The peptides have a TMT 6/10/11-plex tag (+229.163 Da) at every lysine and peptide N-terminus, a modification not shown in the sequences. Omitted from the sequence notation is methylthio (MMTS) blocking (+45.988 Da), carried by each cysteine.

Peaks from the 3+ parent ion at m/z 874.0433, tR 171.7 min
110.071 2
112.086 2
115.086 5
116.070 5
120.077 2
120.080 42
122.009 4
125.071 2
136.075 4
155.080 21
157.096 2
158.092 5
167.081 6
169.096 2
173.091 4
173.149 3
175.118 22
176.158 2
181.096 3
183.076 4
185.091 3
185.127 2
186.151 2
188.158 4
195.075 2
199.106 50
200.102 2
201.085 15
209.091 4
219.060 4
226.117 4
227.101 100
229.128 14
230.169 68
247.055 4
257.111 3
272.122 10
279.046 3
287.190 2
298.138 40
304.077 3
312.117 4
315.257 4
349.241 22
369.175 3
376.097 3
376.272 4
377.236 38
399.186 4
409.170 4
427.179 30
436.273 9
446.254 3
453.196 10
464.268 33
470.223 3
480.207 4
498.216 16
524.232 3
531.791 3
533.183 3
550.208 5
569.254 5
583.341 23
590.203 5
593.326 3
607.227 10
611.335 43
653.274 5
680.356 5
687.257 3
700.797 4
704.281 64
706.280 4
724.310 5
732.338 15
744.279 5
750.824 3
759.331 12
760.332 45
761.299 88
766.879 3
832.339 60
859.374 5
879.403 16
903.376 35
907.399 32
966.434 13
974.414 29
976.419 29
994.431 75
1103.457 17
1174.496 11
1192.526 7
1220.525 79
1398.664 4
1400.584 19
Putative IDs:
1) FSFCFSPEPEAEAAAGPGPCER [0.99]
Mods: only the fixed ones
Explained peaks:
112.086 imm(R-NH3)
120.080 imm(F)
155.080 internal GP
157.096 internal SP-CO
158.092 y1-NH3
167.081 internal SP-H2O
173.091 internal EA-CO
175.118 y1
183.076 internal EA-H2O
185.091 internal SP
199.106 internal PE-CO
200.102 internal AAG
201.085 internal EA
209.091 internal PE-H2O
219.060 internal PC-CO
226.117 internal AGP
227.101 internal PE
230.169 tag ion
247.055 internal PC
272.122 internal AEA
279.046 internal CE
298.138 internal PEA
304.077 internal GPC
349.241 a1
376.097 internal PCE
377.236 b1
427.179 internal EPEA
436.273 a2
446.254 b2-H2O
453.196 internal PEPE
464.268 b2
498.216 internal PEAEA
524.232 internal PEPEA
533.183 y4-NH3
550.208 y4
569.254 internal PEAEAA
583.341 a3
590.203 y5-NH3
593.326 b3-H2O
607.227 y5
611.335 b3
653.274 internal PEPEAE
687.257 y6-NH3
700.797 y14 2+
704.281 y6
732.338 a4
744.279 y7-NH3
760.332 b4
761.299 y7
832.339 y8
879.403 a5
903.376 y9
907.399 b5
966.434 a6
974.414 y10
976.419 b6-H2O
994.431 b6
1103.457 y11
1174.496 y12
1192.526 a8
1220.525 b8
1400.584 y14

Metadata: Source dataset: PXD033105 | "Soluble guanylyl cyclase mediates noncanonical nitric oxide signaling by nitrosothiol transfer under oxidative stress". Species listed for the study: Mus musculus and Rattus norvegicus. Proteins were cut into peptides with trypsin. These spectra were measured on Q Exactive HF.